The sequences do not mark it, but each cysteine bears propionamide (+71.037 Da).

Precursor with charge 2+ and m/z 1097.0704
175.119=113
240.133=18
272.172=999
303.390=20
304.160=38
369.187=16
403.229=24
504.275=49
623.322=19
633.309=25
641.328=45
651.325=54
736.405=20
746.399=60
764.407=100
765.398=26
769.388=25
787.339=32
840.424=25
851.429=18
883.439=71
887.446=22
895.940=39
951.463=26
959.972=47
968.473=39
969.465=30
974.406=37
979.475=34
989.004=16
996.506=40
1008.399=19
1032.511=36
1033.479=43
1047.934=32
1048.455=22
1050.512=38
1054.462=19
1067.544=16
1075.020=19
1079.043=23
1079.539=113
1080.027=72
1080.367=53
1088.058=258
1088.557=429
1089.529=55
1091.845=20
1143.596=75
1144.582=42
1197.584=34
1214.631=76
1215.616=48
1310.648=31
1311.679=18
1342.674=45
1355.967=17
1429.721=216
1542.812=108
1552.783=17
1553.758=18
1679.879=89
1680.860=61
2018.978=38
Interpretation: EKQQHLSQAFINQHTVER (prob. 99%)
Modified residues: none
Precursor error: +8.0 ppm
Explained intensity: 53%
Organism: Homo sapiens
Order taken from the database: E1-Q4
Ion assignments:
175.119 y1
304.160 y2
403.229 y3
504.275 y4
641.328 y5
769.388 y6
883.439 y7
996.506 y8
1143.596 y9
1214.631 y10
1342.674 y11
1429.721 y12
1542.812 y13
1679.879 y14
840.424 y14++
651.325 b5
764.407 b6
851.429 b7
1050.512 b9
1197.584 b10
1552.783 b13
895.940 b15++
2018.978 b17
623.322 y5-H2O
959.972 y16-NH3++
240.133 b2-H2O
633.309 b5-H2O
746.399 b6-H2O
1032.511 b9-H2O
887.446 b15-NH3++
736.405 a6
1088.058 precursor-H2O++
1088.557 precursor-NH3++

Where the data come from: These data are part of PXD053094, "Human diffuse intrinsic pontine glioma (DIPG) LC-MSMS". The sample was sourced from Homo sapiens. Digestion was done with trypsin. Which instrument and fragmentation? Q Exactive HF and HCD.